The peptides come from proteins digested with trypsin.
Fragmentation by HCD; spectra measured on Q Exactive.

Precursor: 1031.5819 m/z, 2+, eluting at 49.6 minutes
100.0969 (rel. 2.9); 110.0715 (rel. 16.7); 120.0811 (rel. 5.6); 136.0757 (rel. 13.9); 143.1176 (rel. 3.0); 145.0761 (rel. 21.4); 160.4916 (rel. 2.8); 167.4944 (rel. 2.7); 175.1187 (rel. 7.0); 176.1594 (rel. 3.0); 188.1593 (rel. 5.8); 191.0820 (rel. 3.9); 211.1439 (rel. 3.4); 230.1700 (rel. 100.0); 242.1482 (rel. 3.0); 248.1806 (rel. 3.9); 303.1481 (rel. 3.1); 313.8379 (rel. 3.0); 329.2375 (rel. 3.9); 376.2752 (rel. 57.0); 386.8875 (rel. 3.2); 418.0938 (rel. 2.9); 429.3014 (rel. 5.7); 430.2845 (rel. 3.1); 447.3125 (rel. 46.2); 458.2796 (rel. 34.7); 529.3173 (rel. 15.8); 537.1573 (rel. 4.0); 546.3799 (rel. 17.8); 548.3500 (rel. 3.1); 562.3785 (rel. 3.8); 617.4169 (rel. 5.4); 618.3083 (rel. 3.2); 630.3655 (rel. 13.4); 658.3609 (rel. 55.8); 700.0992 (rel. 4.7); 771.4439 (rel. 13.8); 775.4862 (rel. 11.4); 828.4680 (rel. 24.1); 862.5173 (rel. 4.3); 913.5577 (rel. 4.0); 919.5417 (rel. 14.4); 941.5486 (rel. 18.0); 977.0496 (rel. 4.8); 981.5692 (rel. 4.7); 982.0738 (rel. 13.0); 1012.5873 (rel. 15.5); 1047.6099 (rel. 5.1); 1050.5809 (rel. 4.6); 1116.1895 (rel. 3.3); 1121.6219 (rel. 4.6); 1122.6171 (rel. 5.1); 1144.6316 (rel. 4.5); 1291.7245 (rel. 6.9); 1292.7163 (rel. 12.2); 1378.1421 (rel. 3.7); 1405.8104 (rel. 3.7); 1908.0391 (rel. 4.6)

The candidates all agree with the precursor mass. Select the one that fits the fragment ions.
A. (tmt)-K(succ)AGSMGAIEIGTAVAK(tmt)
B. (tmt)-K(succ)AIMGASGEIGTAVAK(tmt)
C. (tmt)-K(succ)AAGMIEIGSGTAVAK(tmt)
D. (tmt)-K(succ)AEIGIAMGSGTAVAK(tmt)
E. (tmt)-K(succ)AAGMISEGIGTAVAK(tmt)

D; (tmt)-K(succ)AEIGIAMGSGTAVAK(tmt). Ion types: b and y; matched: 7 for A, 7 for B, 10 for C, 17 for D and 8 for E.

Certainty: fairly high
Matched peaks:
376.2752  y1+
447.3125  y2+
546.3799  y3+
617.4169  y4+
775.4862  y6+
862.5173  y7+
919.5417  y8+
1050.5809  y9+
1121.6219  y10+
1291.7245  y12+
458.2796  b1+
529.3173  b2+
658.3609  b3+
771.4439  b4+
828.4680  b5+
941.5486  b6+
1012.5873  b7+
429.3014  y2-H2O+
430.2845  a1+
630.3655  a3+
913.5577  a6+
242.1482  int GIA
230.1700  tag ion
1122.6171  y10+ isotope